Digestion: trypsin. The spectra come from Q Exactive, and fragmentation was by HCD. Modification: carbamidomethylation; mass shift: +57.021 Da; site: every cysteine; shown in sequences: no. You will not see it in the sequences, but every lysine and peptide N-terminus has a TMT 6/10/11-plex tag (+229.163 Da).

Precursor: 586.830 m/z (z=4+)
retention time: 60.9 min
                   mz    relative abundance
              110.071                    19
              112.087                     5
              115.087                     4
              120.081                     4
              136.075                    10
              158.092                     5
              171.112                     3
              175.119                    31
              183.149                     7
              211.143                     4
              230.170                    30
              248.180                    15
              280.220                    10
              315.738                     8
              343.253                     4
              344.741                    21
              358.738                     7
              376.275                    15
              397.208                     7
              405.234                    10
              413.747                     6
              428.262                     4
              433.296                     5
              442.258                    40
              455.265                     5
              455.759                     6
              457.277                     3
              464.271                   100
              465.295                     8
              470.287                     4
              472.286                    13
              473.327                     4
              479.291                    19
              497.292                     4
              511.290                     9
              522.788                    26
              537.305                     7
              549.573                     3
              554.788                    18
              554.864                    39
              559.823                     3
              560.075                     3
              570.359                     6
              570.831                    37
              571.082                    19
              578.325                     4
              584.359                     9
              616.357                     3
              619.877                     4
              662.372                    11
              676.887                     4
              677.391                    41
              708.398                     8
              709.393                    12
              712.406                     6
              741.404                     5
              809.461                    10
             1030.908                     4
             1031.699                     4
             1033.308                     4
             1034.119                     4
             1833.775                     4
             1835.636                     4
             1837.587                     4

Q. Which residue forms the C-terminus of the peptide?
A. Arginine, R.

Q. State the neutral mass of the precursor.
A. Result 2343.291 Da; calc: (m/z − 1.00728) × 4.

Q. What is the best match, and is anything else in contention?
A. {"KEM[Oxidation]GTPLADTPTRPVTR": 0.99}

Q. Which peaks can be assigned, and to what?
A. 112.09 -> imm R-NH3, 158.09 -> y1-NH3, 175.12 -> y1, 230.17 -> whole tag, 358.74 -> b2^2, 397.21 -> PLAD internal, 405.23 -> y7-NH3^2, 413.75 -> y7^2, 455.27 -> y4-NH3, 455.76 -> y8-NH3^2, 464.27 -> y8^2, 472.29 -> y4, 511.29 -> b5^2, 570.83 -> precursor-CH4SO^4, 571.08 -> precursor-CH4SO^4 isotope, 616.36 -> b7^2, 662.37 -> y12^2, 709.39 -> b9^2, 712.41 -> y6-NH3, 741.40 -> y14^2, 809.46 -> y7-NH3

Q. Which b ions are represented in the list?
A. b2, b5, b7 and b9.

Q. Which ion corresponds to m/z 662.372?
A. The peak at m/z 662.372 belongs to y12^2, i.e. the last 12 residues (PLADTPTRPVTR), charge 2+.

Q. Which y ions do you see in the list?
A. y1, y4, y7, y8, y12 and y14.